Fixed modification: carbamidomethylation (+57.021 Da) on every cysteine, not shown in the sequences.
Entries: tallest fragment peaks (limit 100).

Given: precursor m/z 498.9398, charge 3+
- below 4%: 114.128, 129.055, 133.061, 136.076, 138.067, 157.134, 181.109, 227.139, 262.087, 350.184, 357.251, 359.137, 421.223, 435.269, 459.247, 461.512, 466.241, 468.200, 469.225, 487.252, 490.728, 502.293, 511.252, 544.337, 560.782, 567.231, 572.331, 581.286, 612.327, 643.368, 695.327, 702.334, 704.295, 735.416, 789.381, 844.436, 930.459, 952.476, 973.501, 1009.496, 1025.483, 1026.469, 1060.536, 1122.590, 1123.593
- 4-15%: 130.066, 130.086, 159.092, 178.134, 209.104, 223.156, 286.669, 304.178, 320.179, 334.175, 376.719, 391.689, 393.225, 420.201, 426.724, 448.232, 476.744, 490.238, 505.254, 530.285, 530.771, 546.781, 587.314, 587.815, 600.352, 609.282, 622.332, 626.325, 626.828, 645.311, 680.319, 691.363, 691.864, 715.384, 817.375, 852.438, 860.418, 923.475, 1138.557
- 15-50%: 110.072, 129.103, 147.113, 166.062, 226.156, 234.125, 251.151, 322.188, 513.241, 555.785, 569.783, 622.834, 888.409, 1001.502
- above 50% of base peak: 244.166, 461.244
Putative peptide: IHAIHAHN[Deamidated]GWIPK 0.99
Chemical formula: C70H103N21O16
Monoisotopic mass: 1493.7892 Da
Precursor error: +5.6 ppm
Intensity explained: 63%
Cleavages seen: 12 of 12
Source protein: Ethanolamine kinase 1 (ETNK1, Q9HBU6)
Organism: Homo sapiens
Observed mass: 1493.798 Da
Residues whose order the peaks leave open: none
Interpreted peaks:
147.113	y_1
244.166	y_2
357.251	y_3
600.352	y_5
715.384	y_6
852.438	y_7
426.724	y_7++
923.475	y_8
1060.536	y_9
530.771	y_9++
587.314	y_10++
622.834	y_11++
691.363	y_12++
461.244	y_12+++
251.151	b_2
322.188	b_3
435.269	b_4
572.331	b_5
286.669	b_5++
643.368	b_6
448.232	b_8++
952.476	b_9
476.744	b_9++
1138.557	b_10
569.783	b_10++
626.325	b_11++
129.103	y_1-H2O
130.086	y_1-NH3
226.156	y_2-H2O
227.139	y_2-NH3
304.178	b_3-H2O
560.782	b_10-H2O++
223.156	a_2
544.337	a_5
181.109	internal HA-CO
209.104	internal HA
359.137	internal N[Deamidated]GW
393.225	internal AIHA
459.247	internal HAIH
110.072	imm. H
159.092	imm. W
587.815	y_10++ 13C
626.828	b_11++ 13C
691.864	y_12++ 13C

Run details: Material from Homo sapiens was analysed. The digesting enzyme was trypsin. The peptide ions were fragmented by HCD.